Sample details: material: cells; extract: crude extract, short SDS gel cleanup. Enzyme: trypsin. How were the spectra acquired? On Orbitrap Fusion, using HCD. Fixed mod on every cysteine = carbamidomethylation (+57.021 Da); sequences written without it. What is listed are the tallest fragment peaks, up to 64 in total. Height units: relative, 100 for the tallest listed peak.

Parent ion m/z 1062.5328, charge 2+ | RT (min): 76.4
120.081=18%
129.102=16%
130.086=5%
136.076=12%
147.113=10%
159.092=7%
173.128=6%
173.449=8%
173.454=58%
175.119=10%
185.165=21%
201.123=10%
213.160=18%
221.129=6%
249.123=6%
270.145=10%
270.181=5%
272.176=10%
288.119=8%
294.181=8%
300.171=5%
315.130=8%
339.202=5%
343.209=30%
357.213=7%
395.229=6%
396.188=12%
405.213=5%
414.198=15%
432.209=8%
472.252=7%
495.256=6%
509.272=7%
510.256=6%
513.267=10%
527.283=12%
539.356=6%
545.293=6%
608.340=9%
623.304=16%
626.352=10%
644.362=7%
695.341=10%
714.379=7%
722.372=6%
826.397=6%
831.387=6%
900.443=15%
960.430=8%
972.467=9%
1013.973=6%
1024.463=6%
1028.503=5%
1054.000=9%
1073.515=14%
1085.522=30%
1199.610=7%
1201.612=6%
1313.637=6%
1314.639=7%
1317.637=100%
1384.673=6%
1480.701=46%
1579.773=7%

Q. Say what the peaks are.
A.
m/z 147.113: y1+
m/z 294.181: y2+
m/z 623.304: y5+
m/z 722.372: y6+
m/z 972.467: y8+
m/z 1073.515: y9+
m/z 1317.637: y11+
m/z 1480.701: y12+
m/z 1579.773: y13+
m/z 213.160: b2+
m/z 270.181: b3+
m/z 357.213: b4+
m/z 545.293: b6+
m/z 644.362: b7+
m/z 129.102: y1-H2O+
m/z 130.086: y1-NH3+
m/z 405.213: y3-H2O+
m/z 339.202: b4-H2O+
m/z 527.283: b6-H2O+
m/z 626.352: b7-H2O+
m/z 1384.673: b13-H2O+
m/z 185.165: a2+
m/z 173.128: int TV-CO
m/z 201.123: int TV
m/z 221.129: int FT-CO
m/z 249.123: int FT
m/z 695.341: int PFTSYV
m/z 120.081: immonium F
m/z 136.076: immonium Y

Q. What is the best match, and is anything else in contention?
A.
#1 IVGSSTVYPFTSYVAEEFK: 99%